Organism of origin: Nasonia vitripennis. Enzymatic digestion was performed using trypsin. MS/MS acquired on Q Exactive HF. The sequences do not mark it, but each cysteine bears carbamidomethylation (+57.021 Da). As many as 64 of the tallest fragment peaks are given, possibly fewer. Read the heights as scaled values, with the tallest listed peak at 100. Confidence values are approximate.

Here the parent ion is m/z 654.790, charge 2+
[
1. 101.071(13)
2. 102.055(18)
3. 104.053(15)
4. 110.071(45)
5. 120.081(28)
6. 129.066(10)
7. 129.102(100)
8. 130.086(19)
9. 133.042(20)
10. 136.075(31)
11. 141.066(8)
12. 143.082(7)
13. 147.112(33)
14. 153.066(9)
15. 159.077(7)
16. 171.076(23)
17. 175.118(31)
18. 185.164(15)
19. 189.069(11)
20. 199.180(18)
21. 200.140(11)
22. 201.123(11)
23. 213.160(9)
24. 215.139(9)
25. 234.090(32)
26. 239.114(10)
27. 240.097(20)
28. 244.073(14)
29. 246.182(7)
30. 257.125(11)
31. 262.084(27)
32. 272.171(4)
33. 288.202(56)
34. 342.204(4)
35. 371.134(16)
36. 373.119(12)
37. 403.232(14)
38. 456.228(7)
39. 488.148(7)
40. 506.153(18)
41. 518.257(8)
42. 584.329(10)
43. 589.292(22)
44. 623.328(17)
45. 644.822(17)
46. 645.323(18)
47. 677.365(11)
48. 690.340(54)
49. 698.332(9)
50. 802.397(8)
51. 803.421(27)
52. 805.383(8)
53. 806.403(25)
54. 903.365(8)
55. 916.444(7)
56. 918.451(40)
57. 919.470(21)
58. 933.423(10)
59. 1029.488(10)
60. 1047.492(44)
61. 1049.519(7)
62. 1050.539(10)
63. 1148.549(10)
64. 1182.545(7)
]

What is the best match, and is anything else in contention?
CTEDLTADDLR
Conf.: confident

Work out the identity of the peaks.
102.055 -> imm. E | 133.042 -> a1 | 175.118 -> y1 | 234.090 -> a2 | 244.073 -> b2-H2O | 262.084 -> b2 | 288.202 -> y2 | 373.119 -> b3-H2O | 403.232 -> y3 | 488.148 -> b4-H2O | 506.153 -> b4 | 518.257 -> y4 | 589.292 -> y5 | 690.340 -> y6 | 803.421 -> y7 | 918.451 -> y8 | 1029.488 -> y9-H2O | 1047.492 -> y9 | 1148.549 -> y10

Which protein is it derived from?
TAR DNA-binding protein 43 (A0A7M7Q7T3), residues 198 to 208; number of other genes with the same peptide: 1.

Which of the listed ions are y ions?
y1, y2, y3, y4, y5, y6, y7, y8, y9 and y10.

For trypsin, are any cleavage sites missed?
Count: 0.

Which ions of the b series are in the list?
b2 and b4.